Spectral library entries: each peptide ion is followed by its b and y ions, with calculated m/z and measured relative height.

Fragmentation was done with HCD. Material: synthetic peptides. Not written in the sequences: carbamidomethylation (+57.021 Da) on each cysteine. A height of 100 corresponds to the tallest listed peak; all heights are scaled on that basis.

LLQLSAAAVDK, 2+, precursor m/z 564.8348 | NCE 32
147.113 7 y1
227.175 44 b2
262.140 24 y2
287.663 1 y6++
331.179 6 y7++
355.234 46 b3
361.208 20 y3
387.721 1 y8++
432.245 27 y4
451.751 4 y9++
468.318 3 b4
503.282 32 y5
508.293 3 y10++
555.350 1 b5
574.320 28 y6
626.387 1 b6
661.352 100 y7
697.424 1 b7
768.461 1 b8
774.436 91 y8
902.494 65 y9
1015.578 9 y10

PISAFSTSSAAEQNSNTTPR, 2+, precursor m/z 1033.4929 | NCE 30
175.119 22 y1
211.144 39 b2
272.172 66 y2
298.176 31 b3
369.213 40 b4
373.219 18 y3
474.267 15 y4
516.282 31 b5
588.310 13 y5
603.314 21 b6
675.342 27 y6
789.385 34 y7
917.444 43 y8
1046.486 66 y9
1117.523 85 y10
1188.560 67 y11
1275.592 64 y12
1362.624 100 y13
1463.672 58 y14
1550.704 75 y15
1697.773 31 y16

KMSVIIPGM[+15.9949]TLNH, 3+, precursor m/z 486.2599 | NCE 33
156.077 81 y1
260.143 8 b2
270.120 26 y2
280.167 1 b5++
316.147 1 y5++
347.175 6 b3
383.204 10 y3
393.184 100 y7++
446.243 31 b4
449.726 3 y8++
484.251 15 y4
559.327 92 b5
631.287 14 y5
672.411 25 b6
688.308 27 y6
785.361 47 y7
826.486 2 b8

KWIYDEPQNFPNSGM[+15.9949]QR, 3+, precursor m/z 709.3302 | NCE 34
175.119 22 y1
303.178 7 y2
315.182 5 b2
403.185 33 y7++
428.266 12 b3
476.719 3 y8++
507.234 10 y4
591.329 9 b4
594.266 17 y5
661.314 4 b10++
706.356 19 b5
708.309 30 y6
805.362 100 y7
835.398 47 b6
932.451 4 b7
952.431 12 y8
1060.510 16 b8
1066.474 9 y9
1174.553 15 b9
1321.621 5 b10

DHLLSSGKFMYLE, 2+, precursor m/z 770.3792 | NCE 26
148.060 8 y1
253.093 100 b2
261.145 25 y2
327.166 1 b6++
366.177 98 b3
419.725 1 b8++
424.208 7 y3
479.261 38 b4
493.259 4 b9++
555.248 4 y4
558.779 9 b10++
566.293 12 b5
640.311 27 b11++
653.325 5 b6
696.853 28 b12++
702.317 1 y5
710.347 3 b7
712.866 6 y12++
830.412 2 y6
838.442 7 b8
887.433 9 y7
974.465 12 y8
985.510 5 b9
1061.497 35 y9
1116.551 15 b10
1174.581 32 y10
1279.614 17 b11
1287.665 21 y11
1392.698 3 b12

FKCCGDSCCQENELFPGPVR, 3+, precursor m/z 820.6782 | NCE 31
175.119 8 y1
263.161 17 y5++
276.171 5 b2
336.695 3 y6++
371.240 5 y3
428.160 2 b7++
428.262 12 y4
436.201 3 b3
525.314 100 y5
596.232 1 b4
672.383 47 y6
768.280 5 b6
785.467 25 y7
838.284 6 b13++
855.312 5 b7
914.509 9 y8
1015.343 3 b8
1028.552 14 y9
1157.595 5 y10
1175.374 2 b9
1285.654 2 y11

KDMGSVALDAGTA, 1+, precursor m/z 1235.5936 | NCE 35
191.103 3 y2
244.129 51 b2
319.161 3 y4
375.170 32 b3
432.191 19 b4
519.223 32 b5
547.272 6 y6
618.292 87 b6
689.329 91 b7
717.378 3 y8
802.413 76 b8
917.440 100 b9
988.477 37 b10
1045.498 17 b11
1146.546 15 b12

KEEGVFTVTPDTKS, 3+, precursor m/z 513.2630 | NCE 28
106.050 7 y1
234.145 5 y2
258.145 3 b2
274.140 40 y5++
324.664 23 y6++
335.193 17 y3
387.187 23 b3
396.200 13 b7++
450.219 6 y4
496.258 22 b9++
498.256 2 y9++
543.277 36 b5
547.272 100 y5
648.320 60 y6
690.346 22 b6
747.388 15 y7
791.393 39 b7
848.436 10 y8
890.462 25 b8
991.509 6 b9

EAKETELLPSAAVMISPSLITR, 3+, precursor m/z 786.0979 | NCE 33
175.119 10 y1
276.167 5 y2
329.182 3 b3
343.713 6 y6++
458.225 4 b4
585.306 7 b11++
589.367 4 y5
620.825 18 b12++
670.359 6 b13++
686.420 70 y6
773.452 100 y7
801.399 12 b7
886.536 67 y8
914.483 44 b8
1017.576 56 y9
1116.645 17 y10
1187.682 9 y11
1240.642 14 b12
1339.710 4 b13